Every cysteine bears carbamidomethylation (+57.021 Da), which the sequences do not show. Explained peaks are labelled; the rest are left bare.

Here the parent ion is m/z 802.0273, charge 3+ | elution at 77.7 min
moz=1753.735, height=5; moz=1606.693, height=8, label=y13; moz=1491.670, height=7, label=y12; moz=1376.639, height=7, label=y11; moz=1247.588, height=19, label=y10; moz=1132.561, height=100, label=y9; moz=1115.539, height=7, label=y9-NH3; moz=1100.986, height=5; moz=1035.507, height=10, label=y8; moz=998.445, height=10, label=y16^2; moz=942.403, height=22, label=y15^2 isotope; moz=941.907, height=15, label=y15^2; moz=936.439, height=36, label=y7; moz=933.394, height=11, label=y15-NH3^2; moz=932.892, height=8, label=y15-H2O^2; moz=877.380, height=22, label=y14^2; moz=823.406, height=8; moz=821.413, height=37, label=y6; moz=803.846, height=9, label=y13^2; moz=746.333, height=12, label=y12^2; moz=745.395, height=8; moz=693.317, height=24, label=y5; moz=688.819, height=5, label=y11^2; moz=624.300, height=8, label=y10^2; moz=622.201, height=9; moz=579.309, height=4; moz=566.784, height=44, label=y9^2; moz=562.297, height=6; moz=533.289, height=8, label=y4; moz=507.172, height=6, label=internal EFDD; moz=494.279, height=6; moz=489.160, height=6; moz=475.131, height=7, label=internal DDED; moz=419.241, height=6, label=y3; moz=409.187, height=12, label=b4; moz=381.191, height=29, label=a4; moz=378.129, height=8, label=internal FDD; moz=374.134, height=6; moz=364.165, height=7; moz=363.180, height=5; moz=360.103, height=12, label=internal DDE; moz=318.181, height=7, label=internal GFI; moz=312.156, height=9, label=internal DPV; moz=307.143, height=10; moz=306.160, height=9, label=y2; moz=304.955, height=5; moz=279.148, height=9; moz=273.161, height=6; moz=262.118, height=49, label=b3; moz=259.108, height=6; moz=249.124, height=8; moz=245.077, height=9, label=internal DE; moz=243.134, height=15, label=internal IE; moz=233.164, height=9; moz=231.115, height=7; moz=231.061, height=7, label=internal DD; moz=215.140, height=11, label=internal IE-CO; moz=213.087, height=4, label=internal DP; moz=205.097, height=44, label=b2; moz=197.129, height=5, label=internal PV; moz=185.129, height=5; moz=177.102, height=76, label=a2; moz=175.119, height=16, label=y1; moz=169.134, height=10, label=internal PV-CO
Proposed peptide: GFGFIEFDDEDPVDKCNLMR
Probability: 99%
Mods: only the fixed ones; Calculated mass: 2403.0511 Da; Cleavages seen: 18 of 19; Protein: RRM domain-containing protein (DPMN_128758, A0A9D4H026); Position in protein: 164-183; Species: Dreissena polymorpha; Observed mass: 2403.060 Da; Order not fixed by the main ion series: G1-F2

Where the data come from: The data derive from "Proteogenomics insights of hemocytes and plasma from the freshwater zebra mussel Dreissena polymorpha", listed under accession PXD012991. The sample analysed here came from Dreissena polymorpha. The proteins underwent trypsin digestion. The measurements were made on Q Exactive.